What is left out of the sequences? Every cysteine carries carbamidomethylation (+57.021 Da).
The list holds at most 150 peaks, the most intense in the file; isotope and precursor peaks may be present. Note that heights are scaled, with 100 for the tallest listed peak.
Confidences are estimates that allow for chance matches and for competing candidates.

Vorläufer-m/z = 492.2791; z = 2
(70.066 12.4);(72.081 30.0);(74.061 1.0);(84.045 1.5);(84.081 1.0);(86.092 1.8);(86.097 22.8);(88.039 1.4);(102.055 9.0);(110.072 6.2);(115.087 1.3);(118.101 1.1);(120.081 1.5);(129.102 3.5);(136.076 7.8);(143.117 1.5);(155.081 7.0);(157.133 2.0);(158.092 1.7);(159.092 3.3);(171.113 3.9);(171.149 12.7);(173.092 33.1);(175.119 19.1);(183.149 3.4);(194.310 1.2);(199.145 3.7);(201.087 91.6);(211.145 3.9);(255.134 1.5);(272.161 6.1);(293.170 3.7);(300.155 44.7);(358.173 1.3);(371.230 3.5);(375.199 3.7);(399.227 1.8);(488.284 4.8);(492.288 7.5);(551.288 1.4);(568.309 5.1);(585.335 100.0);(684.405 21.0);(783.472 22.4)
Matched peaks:
70.066 → P immonium
72.081 → V immonium
84.045 → E-H2O immonium
86.097 → L/I immonium
102.055 → E immonium
158.092 → y1-NH3
171.149 → internal-VV-CO
173.092 → a2
175.119 → y1
183.149 → internal-PL-CO
199.145 → internal-VV
201.087 → b2
211.145 → internal-PL
272.161 → a3
293.170 → y5++
300.155 → b3
358.173 → y3-NH3
371.230 → a4
375.199 → y3
399.227 → b4
488.284 → y4
568.309 → y5-NH3
585.335 → y5
684.405 → y6
783.472 → y7
Sequence: AEVVPLAER (prob. 0.99)
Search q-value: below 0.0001
Order not fixed by the main ion series: A1-E2, A7-E8

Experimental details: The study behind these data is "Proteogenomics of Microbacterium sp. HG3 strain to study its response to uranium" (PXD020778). The analysed material came from Microbacterium sp. The study examines the proteome of Microbacterium sp. HG3 exposed to 10 µM uranyl nitrate compared with unexposed control cultures. Samples were taken 30 min, 4 h and 24 h after exposure, and spectra were searched against a protein database derived from the strain's complete genome. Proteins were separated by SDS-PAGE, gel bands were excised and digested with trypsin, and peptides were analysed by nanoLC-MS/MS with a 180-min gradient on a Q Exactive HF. The sample: strain: HG3. Proteins were digested with trypsin. The instrument used was Q Exactive HF.